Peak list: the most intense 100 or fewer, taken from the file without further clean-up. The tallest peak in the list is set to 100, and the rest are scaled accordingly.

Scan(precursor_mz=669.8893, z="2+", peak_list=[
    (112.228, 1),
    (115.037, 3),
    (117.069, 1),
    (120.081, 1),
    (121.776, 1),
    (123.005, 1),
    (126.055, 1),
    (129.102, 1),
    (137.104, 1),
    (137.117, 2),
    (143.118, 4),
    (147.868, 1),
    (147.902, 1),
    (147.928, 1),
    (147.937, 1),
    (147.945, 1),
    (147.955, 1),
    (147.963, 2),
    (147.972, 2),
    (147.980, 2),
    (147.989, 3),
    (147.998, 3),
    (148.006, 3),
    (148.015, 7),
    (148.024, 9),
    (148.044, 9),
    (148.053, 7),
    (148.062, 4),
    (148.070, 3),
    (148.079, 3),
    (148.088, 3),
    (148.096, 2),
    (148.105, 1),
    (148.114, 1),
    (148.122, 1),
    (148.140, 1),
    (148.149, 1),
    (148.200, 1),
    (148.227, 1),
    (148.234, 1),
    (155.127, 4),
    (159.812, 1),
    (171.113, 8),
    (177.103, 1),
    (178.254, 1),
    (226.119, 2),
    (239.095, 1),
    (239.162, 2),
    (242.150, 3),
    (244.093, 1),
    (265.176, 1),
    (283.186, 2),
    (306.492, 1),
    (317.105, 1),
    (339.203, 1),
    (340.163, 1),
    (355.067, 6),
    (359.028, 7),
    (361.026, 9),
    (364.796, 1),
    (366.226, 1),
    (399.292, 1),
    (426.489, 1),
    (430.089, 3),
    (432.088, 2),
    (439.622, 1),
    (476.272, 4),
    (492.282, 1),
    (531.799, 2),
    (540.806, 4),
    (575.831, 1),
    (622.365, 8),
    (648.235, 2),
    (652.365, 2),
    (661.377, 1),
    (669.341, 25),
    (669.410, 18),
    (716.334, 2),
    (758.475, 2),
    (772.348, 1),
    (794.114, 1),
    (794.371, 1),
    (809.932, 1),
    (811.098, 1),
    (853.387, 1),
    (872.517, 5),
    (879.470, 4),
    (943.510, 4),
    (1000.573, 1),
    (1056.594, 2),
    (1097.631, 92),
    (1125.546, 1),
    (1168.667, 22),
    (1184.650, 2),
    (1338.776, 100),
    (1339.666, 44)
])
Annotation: {"155.13": "y1", "283.19": "y2", "622.37": "y5", "758.48": "y6", "872.52": "y7", "1000.57": "y8", "1097.63": "y9", "1168.67": "y10", "171.11": "b2", "242.15": "b3", "339.20": "b4", "943.51": "b9", "1056.59": "b10", "1184.65": "b11", "137.12": "y1-H2O", "265.18": "y2-H2O", "492.28": "y8-NH3²⁺", "540.81": "y9-NH3²⁺", "575.83": "y10-H2O²⁺", "143.12": "a2", "661.38": "parent-NH3²⁺", "1338.78": "parent", "340.16": "int. PQN", "476.27": "int. PQNK(+8.01)"}
Putative peptide: GLAPQNK(+8.01)PELQK(+8.01), 99%
Modifications: a heavy SILAC label on K7 and a heavy SILAC label on K12
Formula: C46[13C]12H99N13[15N]4O18
Error: +0.2 ppm
Protein: Protein FAM107B (FAM107B, Q9H098)
Species: Homo sapiens
Order taken from the database: G1-L2, P8-E9

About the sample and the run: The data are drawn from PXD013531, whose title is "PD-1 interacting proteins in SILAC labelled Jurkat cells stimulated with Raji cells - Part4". The sample was prepared from Homo sapiens. Jurkat-PD-1-OST cells mixed with SILAC heavy (Lys8/Arg10) Raji cells plus SEE, lysed in n-dodecyl-β-maltoside, Strep-Tactin affinity purification, trypsin digestion; Orbitrap Fusion Lumos HCD data-dependent acquisition. Conditions of this sample: strain: Jurkat T cells with heavy-labelled Raji B cells; material: PD-1-OST affinity-purified complexes from cell lysate; extract: Strep-Tactin affinity purification. Enzymatic digestion was performed using trypsin. Instrument = Orbitrap Fusion Lumos. Processing: isotope clusters collapsed and converted to charge 1; other peaks left as measured.